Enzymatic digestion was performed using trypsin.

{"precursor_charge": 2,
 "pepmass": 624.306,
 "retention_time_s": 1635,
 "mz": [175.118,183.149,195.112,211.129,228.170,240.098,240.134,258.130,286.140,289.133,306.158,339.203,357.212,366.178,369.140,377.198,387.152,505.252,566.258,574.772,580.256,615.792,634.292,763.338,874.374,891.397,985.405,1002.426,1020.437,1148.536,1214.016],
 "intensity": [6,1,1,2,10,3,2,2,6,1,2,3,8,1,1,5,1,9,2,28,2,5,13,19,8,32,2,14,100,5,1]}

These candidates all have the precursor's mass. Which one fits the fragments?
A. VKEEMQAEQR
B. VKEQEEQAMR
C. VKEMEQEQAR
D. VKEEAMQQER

Final answer: B, VKEQEEQAMR.

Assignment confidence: very high
Labelled peaks:
y8	1020.437
y7	891.397
y9 2+	574.772
y6	763.338
y8-H2O	1002.426
y5	634.292
b2	228.170
y4	505.252
b3	357.212
y7-NH3	874.374
y1	175.118
y9	1148.536
p-NH3 2+	615.792
y3	377.198
b3-H2O	339.203
y9-NH3 2+	566.258
y2	306.158
int(EQE)	387.152
int(EQE-H2O)	369.140
y2-NH3	289.133